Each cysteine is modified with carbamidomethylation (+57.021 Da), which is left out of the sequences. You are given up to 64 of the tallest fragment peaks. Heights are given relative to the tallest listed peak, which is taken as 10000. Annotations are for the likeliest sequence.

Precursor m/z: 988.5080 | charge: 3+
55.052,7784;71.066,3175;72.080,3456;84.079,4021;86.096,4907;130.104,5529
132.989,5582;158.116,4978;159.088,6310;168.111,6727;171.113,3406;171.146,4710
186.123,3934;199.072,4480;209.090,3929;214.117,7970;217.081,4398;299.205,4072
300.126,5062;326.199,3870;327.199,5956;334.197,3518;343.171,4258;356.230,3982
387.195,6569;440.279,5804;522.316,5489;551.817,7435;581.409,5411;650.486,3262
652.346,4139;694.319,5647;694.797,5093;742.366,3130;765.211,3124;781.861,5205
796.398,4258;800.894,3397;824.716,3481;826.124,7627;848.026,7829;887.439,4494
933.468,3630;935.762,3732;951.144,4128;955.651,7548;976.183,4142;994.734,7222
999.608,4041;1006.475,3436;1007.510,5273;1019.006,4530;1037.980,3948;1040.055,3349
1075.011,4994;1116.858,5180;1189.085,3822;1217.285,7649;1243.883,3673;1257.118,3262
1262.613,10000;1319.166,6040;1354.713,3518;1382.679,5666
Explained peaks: nothing assigned
Best match: no reliable match
Precursor neutral mass: 2962.502 Da

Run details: The specimen is from Morus alba. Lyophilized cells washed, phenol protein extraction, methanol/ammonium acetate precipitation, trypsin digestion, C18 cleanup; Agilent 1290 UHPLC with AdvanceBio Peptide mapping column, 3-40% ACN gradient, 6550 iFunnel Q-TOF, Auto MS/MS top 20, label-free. Conditions of this sample: material: suspension culture cells; extract: total protein, phenol extraction, tryptic digest. The digesting enzyme was trypsin. MS instrument: 6550 iFunnel Q-TOF LC/MS | fragmentation: CID.